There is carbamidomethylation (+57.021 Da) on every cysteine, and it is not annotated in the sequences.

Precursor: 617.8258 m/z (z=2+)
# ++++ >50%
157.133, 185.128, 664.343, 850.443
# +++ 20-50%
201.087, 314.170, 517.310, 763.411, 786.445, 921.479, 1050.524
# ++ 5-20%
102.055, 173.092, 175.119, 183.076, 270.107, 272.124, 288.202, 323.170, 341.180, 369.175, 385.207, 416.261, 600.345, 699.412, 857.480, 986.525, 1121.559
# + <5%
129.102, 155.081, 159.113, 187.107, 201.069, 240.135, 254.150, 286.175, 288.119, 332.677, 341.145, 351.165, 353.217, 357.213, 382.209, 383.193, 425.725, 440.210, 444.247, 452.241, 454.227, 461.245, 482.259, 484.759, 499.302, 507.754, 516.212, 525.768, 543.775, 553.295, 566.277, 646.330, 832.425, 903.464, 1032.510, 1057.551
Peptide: LAEASVM(ox)TQLR
Certainty: confident
Modifications: oxidation on M7 | Chemical formula: C51H91N15O18S | Explained intensity: 92% | Neutral mass: 1233.637 Da | Order not fixed by the main ion series: none
Peaks accounted for: 175.119: y_1; 288.202: y_2; 416.261: y_3; 517.310: y_4; 664.343: y_5; 332.677: y_5^2; 763.411: y_6; 382.209: y_6^2; 850.443: y_7; 425.725: y_7^2; 921.479: y_8; 461.245: y_8^2; 1050.524: y_9; 525.768: y_9^2; 1121.559: y_10; 185.128: b_2; 314.170: b_3; 385.207: b_4; 499.302: y_4-H2O; 600.345: y_5-CH4SO; 646.330: y_5-H2O; 699.412: y_6-CH4SO; 786.445: y_7-CH4SO; 832.425: y_7-H2O; 857.480: y_8-CH4SO; 903.464: y_8-H2O; 452.241: y_8-H2O^2; 986.525: y_9-CH4SO; 1032.510: y_9-H2O; 454.227: b_5-H2O; 553.295: b_6-H2O; 157.133: a_2; 286.175: a_3; 357.213: a_4; 159.113: int(SV-CO); 173.092: int(AE-CO); 183.076: int(AE-H2O); 187.107: int(SV); 201.087: int(AE); 270.107: int(EAS-H2O); 272.124: int(AEA); 288.119: int(EAS); 102.055: immonium E

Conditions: The biological source of the sample is Homo sapiens. Conditions of this sample: extract: multidrug inhibitor bead kinase enrichment; method: 2 m monolithic silica-C18 column, Q Exactive. Ion dissociation was performed by HCD.